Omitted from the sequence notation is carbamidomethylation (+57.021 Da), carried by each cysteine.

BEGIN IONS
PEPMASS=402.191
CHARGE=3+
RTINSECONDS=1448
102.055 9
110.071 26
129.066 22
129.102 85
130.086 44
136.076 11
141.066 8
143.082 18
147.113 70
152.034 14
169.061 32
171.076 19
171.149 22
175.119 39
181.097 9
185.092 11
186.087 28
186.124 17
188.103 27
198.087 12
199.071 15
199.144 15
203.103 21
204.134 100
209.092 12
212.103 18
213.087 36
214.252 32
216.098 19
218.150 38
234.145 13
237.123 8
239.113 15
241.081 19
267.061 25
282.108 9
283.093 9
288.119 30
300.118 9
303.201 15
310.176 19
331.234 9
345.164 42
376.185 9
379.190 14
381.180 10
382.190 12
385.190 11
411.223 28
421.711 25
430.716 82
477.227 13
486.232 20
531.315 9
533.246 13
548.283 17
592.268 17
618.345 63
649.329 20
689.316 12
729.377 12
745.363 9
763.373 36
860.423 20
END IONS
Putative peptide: NTEPNTHTYK [high, 99%]
Modified residues: none
Formula: C51H77N15O19
Theoretical neutral mass: 1203.5520 Da
Matched intensity: 40%
Cleavages seen: 8 of 9
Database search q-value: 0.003
Stretches of unproven order: N1-T2
Marked peaks:
m/z 129.102: y_1-H2O
m/z 430.716: y_7 2+
m/z 147.113: y_1
m/z 130.086: y_1-NH3
m/z 763.373: y_6
m/z 411.223: y_3
m/z 188.103: a_2
m/z 110.071: immonium H
m/z 421.711: y_7-H2O 2+
m/z 486.232: y_8-H2O 2+
m/z 860.423: y_7
m/z 649.329: y_5
m/z 310.176: y_2
m/z 216.098: b_2
m/z 548.283: y_4
m/z 199.071: b_2-NH3
m/z 198.087: b_2-H2O
m/z 382.190: y_6 2+
m/z 136.076: immonium Y
m/z 745.363: y_6-H2O
m/z 102.055: immonium E

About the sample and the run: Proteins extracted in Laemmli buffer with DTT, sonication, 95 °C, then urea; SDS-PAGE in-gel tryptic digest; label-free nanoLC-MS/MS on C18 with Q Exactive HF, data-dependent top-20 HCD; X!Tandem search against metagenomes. Conditions of this sample: organism: microbial mat metagenome (Epsilon- and Gammaproteobacteria); material: filamentous microbial biofilm; setting: shallow-water marine gas vent, about 3 m depth; extract: total protein, Laemmli buffer and urea, in-gel trypsin digest; method: label-free nanoLC-MS/MS, C18, Q Exactive HF, data-dependent acquisition. The digestion used trypsin.